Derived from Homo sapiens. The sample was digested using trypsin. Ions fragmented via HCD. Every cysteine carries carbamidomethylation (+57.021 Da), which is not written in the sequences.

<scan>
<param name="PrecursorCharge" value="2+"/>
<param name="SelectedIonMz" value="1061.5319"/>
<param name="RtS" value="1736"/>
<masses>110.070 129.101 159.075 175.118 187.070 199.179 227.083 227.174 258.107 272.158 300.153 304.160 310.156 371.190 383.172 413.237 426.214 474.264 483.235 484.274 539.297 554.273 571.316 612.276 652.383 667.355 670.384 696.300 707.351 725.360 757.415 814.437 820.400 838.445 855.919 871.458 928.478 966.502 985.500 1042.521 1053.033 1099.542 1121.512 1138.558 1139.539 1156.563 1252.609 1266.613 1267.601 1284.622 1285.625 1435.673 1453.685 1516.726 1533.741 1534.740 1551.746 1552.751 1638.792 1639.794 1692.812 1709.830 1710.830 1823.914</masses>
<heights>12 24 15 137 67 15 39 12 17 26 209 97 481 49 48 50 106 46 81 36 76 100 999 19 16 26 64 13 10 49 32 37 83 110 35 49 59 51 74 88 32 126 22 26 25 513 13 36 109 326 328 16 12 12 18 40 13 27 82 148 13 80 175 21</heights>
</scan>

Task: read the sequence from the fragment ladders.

The neutral mass calculated from the precursor m/z 1061.5319 and charge 2+ is 2121.049 Da.

The y ladder begins at 19.018 (water plus a proton) and is read from the C-terminus:
y1 175.118: +156.100 = R
y2 304.160: +129.042 = E
y4 474.264: +170.104 = a mass that would fit A + V, or G + L/I
y5 571.316: +97.052 = P
y6 670.384: +99.068 = V
y7 757.415: +87.031 = S
y8 814.437: +57.022 = G
y9 871.458: +57.021 = G
y10 928.478: +57.020 = G
y11 985.500: +57.022 = G
y12 1042.521: +57.021 = G
y13 1099.542: +57.021 = G
y14 1156.563: +57.021 = G
y15 1284.622: +128.059 = Q
y16 1638.792: +354.170 = K(+226.08)
y17 1709.830: +71.038 = A
From the final y ion to the whole peptide (MH+): 412.23 = unidentified residues

The b ions, taken from the N-terminus, build up from a proton (1.007):
b? 187.070: +186.063 = a mass that would fit W, or A + D, or E + G
b? 300.153: +113.083 = L/I
b? 413.237: +113.084 = L/I
b? 484.274: +71.037 = A
b? 838.445: +354.171 = K(+226.08)
b? 966.502: +128.057 = Q
b? 1551.746: +585.244 = unidentified residues

Result: (186.063 Da)LLAK[Biotin]QGGGGGGGSVP(170.104 Da)ER, incomplete where a mass is shown. L is written for L/I.

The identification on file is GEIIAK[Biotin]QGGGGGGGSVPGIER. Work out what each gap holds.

186.063 Da is GE, whose residues add up to 186.064.
170.104 Da is GI, whose residues add up to 170.106.
The whole peptide comes to 2121.064 Da, against 2121.049 measured.

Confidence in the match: 90%
Peak labels: {"y5": 571.316, "y14": 1156.563, "y15 13C": 1285.625, "y15": 1284.622, "b3": 300.153, "y16 13C": 1639.794, "y1": 175.118, "y13": 1099.542, "b6": 838.445, "y15-NH3": 1267.601, "int. AK[Biotin]": 426.214, "int. AK[Biotin]Q": 554.273, "y2": 304.160, "y12": 1042.521, "y16": 1638.792, "int. K[Biotin]Q": 483.235, "y17": 1709.830, "int. IAK[Biotin]": 539.297, "y11": 985.500, "b2": 187.070, "y6": 670.384, "y10": 928.478, "b7": 966.502, "b4": 413.237, "y9": 871.458, "y4": 474.264, "y8": 814.437, "y15-H2O": 1266.613, "b5": 484.274, "y7": 757.415, "y14-H2O": 1138.558, "int. IAK[Biotin]Q": 667.355, "a3": 272.158, "y14-NH3": 1139.539, "b16-H2O": 1533.741, "int. IIAK[Biotin]": 652.383, "a2": 159.075, "int. II-CO": 199.179, "b16": 1551.746, "y17-NH3": 1692.812, "int. II": 227.174}